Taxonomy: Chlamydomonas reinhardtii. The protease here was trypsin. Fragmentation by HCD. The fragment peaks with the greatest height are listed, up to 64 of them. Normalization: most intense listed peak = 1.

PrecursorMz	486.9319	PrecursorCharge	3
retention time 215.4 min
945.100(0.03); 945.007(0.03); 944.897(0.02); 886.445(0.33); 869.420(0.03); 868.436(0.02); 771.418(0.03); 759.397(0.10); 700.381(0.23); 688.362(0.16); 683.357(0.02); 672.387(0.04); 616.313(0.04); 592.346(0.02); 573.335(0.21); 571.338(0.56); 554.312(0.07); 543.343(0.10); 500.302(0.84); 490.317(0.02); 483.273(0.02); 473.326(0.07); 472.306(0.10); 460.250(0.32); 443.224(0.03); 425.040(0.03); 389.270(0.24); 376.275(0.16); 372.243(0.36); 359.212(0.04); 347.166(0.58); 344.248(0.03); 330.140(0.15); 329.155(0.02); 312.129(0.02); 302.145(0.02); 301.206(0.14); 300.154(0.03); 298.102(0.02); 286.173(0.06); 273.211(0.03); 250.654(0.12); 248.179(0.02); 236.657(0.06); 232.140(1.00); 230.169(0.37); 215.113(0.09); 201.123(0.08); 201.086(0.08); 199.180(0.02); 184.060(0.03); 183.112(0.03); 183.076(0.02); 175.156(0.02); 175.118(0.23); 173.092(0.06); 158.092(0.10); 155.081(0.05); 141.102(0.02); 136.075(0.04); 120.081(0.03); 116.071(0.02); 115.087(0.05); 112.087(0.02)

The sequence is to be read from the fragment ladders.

Precursor record: m/z 486.9319 | charge 3+ | neutral mass 1457.774 Da.

y ions read from the C-terminal end; the starting point is water plus a proton (19.018):
y1 175.118: +156.100 = R
y2 232.140: +57.022 = G
y3 347.166: +115.026 = a gap consistent with D
y4 460.250: +113.084 = L/I
y5 573.335: +113.085 = L/I
y6 688.362: +115.027 = D
y7 759.397: +71.035 = A
End of the y ladder to MH+: 699.38 = a stretch of undetermined residues

b ladder as read from the N-terminus, with a proton (1.007) as the base:
b1 301.206: +300.199 = A with the terminal +229.16
b2 372.243: +71.037 = A
b3 500.302: +128.059 = Q
b4 571.338: +71.036 = A
b5 700.381: +129.043 = E
b6 771.418: +71.037 = A
b7 886.445: +115.027 = D

These steps get as far as [TMT6plex]-AAQAEADLL<115.026>GR, leaving the gaps open. L stands for leucine or isoleucine, which have the same mass.

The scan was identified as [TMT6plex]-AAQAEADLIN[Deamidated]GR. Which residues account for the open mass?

Gap 115.026 -> N[Deamidated] (115.027)
Total: 1457.768 Da calculated, 1457.774 Da from the precursor.

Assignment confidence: 99%
What each peak is: 112.087 = imm R-NH3; 158.092 = y1-NH3+; 173.092 = internal-AE-CO; 175.118 = y1+; 183.076 = internal-AE-H2O; 201.086 = internal-AE; 215.113 = y2-NH3+; 230.169 = whole tag; 232.140 = y2+; 273.211 = a1+; 300.154 = internal-ADL; 301.206 = b1+; 329.155 = y3-H2O+; 330.140 = y3-NH3+; 344.248 = a2+; 347.166 = y3+; 372.243 = b2+; 443.224 = y4-NH3+; 460.250 = y4+; 472.306 = a3+; 483.273 = b3-NH3+; 500.302 = b3+; 543.343 = a4+; 554.312 = b4-NH3+; 571.338 = b4+; 573.335 = y5+; 672.387 = a5+; 683.357 = b5-NH3+; 688.362 = y6+; 700.381 = b5+; 759.397 = y7+; 771.418 = b6+; 868.436 = b7-H2O+; 869.420 = b7-NH3+; 886.445 = b7+